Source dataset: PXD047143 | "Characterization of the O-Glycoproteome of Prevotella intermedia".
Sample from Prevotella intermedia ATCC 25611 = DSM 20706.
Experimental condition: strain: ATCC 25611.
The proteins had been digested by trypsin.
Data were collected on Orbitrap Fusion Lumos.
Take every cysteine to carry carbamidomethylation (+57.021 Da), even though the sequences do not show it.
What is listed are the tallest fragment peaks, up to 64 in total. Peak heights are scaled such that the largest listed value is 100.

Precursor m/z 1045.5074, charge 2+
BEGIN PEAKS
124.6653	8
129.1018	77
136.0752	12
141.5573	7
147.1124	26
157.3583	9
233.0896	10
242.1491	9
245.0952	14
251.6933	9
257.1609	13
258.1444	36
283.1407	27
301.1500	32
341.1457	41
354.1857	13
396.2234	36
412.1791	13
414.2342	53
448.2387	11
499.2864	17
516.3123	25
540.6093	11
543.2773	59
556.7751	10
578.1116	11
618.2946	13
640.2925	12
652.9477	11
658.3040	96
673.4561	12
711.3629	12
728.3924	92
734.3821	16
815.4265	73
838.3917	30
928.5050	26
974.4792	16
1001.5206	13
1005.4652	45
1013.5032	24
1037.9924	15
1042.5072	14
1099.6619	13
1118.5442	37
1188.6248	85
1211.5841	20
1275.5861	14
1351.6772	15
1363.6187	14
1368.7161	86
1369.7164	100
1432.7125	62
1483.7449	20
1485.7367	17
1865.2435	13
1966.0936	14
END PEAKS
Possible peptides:
1. N[Deamidated]GKLEDPM[Oxidation]PYLSPDQLQK, probability 95%
Molecular formula: C91H144N22O32S
Cleavages seen: 10 of 17
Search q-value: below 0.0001
Protein match: Uncharacterized protein (CUB97_09340, A0A2M8MB08)
Residues: 196-213
Organism: Prevotella intermedia
Order not shown by the fragments: N1-K3, P7-M8, P9-Y10, P13-D14, Q15-Q17
Peaks accounted for:
1369.7164	y12-CH4SO isotope
658.3040	b6
728.3924	y6
1368.7161	y12-CH4SO
1188.6248	y10
129.1018	y1-H2O
815.4265	y7
1432.7125	y12
543.2773	b5
414.2342	b4
341.1457	int PDQ
258.1444	y2-NH3
396.2234	b4-H2O
301.1500	b3
838.3917	b8-CH4SO
283.1407	b3-H2O
928.5050	y8
147.1124	y1
516.3123	y4
1013.5032	precursor-CH4SO++
1483.7449	y13-CH4SO
499.2864	y4-NH3
1275.5861	b11
245.0952	int PM[Oxidation]
257.1609	y2-H2O
618.2946	int PM[Oxidation]PYL
640.2925	b6-H2O
136.0752	imm Y
711.3629	y6-NH3
242.1491	int QL